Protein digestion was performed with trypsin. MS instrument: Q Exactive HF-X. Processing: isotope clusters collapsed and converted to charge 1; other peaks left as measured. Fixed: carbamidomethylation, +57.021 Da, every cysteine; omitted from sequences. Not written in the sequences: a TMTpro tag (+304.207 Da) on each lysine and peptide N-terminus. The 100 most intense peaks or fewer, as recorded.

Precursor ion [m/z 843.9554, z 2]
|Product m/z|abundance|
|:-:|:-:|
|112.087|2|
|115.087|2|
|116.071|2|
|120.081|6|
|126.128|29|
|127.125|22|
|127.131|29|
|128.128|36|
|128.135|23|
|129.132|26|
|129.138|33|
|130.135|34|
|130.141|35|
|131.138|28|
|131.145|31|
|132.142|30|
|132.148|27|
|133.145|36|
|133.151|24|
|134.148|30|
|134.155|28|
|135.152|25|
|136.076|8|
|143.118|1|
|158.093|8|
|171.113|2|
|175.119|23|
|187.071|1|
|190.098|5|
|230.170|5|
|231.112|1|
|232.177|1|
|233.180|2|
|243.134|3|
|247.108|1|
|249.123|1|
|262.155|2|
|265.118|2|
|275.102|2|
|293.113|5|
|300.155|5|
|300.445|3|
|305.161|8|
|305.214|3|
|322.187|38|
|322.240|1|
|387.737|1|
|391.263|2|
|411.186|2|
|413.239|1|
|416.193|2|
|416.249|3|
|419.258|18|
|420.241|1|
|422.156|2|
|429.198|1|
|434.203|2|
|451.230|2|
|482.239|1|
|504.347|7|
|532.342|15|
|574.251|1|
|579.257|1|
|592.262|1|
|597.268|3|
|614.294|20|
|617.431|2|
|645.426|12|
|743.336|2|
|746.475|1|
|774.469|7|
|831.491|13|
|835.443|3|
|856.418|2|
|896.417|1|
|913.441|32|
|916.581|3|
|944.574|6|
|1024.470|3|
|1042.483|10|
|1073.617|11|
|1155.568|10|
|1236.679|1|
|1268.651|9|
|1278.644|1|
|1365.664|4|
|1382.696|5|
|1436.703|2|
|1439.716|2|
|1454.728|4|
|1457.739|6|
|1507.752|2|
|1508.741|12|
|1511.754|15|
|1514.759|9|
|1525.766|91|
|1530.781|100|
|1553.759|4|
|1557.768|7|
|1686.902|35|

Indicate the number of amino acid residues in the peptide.
11 residues.

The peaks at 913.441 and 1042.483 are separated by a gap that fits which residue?
The difference is 129.042, which corresponds to glutamate (E), residue mass 129.043.

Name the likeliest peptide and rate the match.
NLIEGLEYEFR - 99%

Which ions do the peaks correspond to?
175.119 -> y1+; 322.187 -> y2+; 451.230 -> y3+; 614.294 -> y4+; 743.336 -> y5+; 856.418 -> y6+; 913.441 -> y7+; 1042.483 -> y8+; 1155.568 -> y9+; 1268.651 -> y10+; 419.258 -> b1+; 532.342 -> b2+; 645.426 -> b3+; 774.469 -> b4+; 831.491 -> b5+; 944.574 -> b6+; 1073.617 -> b7+; 1236.679 -> b8+; 158.093 -> y1-NH3+; 305.161 -> y2-NH3+; 434.203 -> y3-NH3+; 597.268 -> y4-NH3+; 896.417 -> y7-NH3+; 1024.470 -> y8-H2O+; 391.263 -> a1+; 504.347 -> a2+; 617.431 -> a3+; 746.475 -> a4+; 916.581 -> a6+; 835.443 -> parent-NH3++; 1686.902 -> parent+; 143.118 -> int. GL-CO; 171.113 -> int. GL; 187.071 -> int. EG; 243.134 -> int. IE; 265.118 -> int. EY-CO; 275.102 -> int. EY-H2O; 293.113 -> int. EY; 300.155 -> int. IEG; 413.239 -> int. LIEG; 422.156 -> int. EYE; 429.198 -> int. EGLE; 112.087 -> imm R-NH3; 120.081 -> imm F; 136.076 -> imm Y; 305.214 -> whole tag; 126.128 -> reporter; 127.125 -> reporter; 127.131 -> reporter; 128.128 -> reporter; 128.135 -> reporter; 129.132 -> reporter; 129.138 -> reporter; 130.135 -> reporter; 130.141 -> reporter; 131.138 -> reporter; 131.145 -> reporter; 132.142 -> reporter; 132.148 -> reporter; 133.145 -> reporter; 133.151 -> reporter; 134.148 -> reporter; 134.155 -> reporter; 135.152 -> reporter

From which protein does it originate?
Titin (TTN, Q8WZ42), residues 31815 to 31825.

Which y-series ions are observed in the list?
y1, y2, y3, y4, y5, y6, y7, y8, y9 and y10.

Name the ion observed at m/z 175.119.
What appears at m/z 175.119 is y1+, namely the last residue (R), charge 1+.

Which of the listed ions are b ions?
b1, b2, b3, b4, b5, b6, b7 and b8.